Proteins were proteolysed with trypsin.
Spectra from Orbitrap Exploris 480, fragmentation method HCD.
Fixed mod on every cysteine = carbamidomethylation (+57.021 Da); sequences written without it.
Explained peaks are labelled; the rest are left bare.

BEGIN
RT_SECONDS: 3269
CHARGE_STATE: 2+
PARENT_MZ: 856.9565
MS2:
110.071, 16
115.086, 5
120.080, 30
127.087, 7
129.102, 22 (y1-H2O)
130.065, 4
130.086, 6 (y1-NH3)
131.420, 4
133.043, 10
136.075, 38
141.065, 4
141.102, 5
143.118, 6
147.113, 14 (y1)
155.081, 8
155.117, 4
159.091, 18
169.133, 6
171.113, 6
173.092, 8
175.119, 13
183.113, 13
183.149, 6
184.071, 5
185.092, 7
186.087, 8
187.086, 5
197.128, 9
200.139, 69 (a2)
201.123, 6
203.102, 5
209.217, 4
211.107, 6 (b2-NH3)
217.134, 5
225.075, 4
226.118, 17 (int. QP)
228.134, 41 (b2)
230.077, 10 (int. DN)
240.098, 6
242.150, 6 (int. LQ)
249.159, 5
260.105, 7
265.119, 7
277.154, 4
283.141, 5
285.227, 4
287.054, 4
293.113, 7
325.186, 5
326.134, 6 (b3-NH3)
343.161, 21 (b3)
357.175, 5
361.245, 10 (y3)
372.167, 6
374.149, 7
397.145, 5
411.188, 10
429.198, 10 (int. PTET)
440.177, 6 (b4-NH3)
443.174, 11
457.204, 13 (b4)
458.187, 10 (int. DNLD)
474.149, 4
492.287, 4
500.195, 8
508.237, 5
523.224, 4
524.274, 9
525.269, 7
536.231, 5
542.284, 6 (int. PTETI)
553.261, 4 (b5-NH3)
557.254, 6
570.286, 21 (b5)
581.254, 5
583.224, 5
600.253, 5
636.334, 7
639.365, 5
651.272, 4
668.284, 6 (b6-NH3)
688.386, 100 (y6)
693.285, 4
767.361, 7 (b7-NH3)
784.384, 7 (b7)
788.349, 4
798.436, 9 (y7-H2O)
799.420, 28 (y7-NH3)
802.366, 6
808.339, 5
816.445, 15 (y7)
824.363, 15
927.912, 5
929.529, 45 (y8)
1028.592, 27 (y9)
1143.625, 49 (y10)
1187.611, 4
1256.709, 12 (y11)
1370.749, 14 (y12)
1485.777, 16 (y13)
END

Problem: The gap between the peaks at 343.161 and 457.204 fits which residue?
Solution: Peak-to-peak difference 114.043; matches asparagine (N), residue mass 114.043.

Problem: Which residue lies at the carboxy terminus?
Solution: K, lysine.

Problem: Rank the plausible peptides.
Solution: NLDNLDVLQPTETIK (confident)

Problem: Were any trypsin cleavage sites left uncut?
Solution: No missed sites.

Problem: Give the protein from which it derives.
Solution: Cruciferin CRU1 (CRU1, P33525, Brassica napus), residues 38 to 52 (other genes whose proteins hold it: 6).

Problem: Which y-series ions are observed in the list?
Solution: y1, y3, y6, y7, y8, y9, y10, y11, y12 and y13.